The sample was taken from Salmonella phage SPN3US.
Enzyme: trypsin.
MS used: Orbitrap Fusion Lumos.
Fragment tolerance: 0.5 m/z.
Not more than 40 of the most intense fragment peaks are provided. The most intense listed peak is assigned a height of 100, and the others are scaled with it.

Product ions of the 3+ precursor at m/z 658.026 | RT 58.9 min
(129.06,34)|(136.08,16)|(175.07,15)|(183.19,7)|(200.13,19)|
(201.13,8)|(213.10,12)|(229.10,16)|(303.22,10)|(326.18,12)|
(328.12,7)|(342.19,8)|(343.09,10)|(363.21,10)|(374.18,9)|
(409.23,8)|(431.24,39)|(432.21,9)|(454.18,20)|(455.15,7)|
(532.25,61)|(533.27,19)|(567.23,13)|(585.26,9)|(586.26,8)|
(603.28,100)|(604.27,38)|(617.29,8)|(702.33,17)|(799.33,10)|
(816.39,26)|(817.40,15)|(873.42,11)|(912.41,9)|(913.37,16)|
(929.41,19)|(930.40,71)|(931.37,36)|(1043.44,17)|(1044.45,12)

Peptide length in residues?
The peptide is 20 residues long.

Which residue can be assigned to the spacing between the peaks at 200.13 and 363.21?
The gap equals 163.08 and corresponds to tyrosine (Y), which has a residue mass of 163.06.

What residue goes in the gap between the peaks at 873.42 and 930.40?
The step is 56.98; glycine (G) has residue mass 57.02 and matches it.

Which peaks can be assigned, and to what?
175.07 = y1 | 303.22 = y3 | 374.18 = y4 | 431.24 = y5 | 532.25 = y6 | 603.28 = y7 | 702.33 = y8 | 873.42 = y10 | 930.40 = y11 | 1043.44 = y12 | 200.13 = b2 | 363.21 = b3 | 929.41 = b8 | 229.10 = y2-NH3 | 585.26 = y7-H2O | 913.37 = y11-NH3 | 183.19 = b2-NH3 | 799.33 = b7-NH3 or y9-NH3 | 816.39 = y9 or b7 | 912.41 = b8-NH3 or y11-H2O | 136.08 = imm Y | 432.21 = y5 iso1 | 533.27 = y6 iso1 | 604.27 = y7 iso1 | 931.37 = y11 iso1 | 1044.45 = y12 iso1

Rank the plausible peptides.
AKYPDLQIIGGNVATGAGAR (near certain, 99%)

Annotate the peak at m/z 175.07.
You are looking at y1 at m/z 175.07, which corresponds to the last residue (R), charge 1+.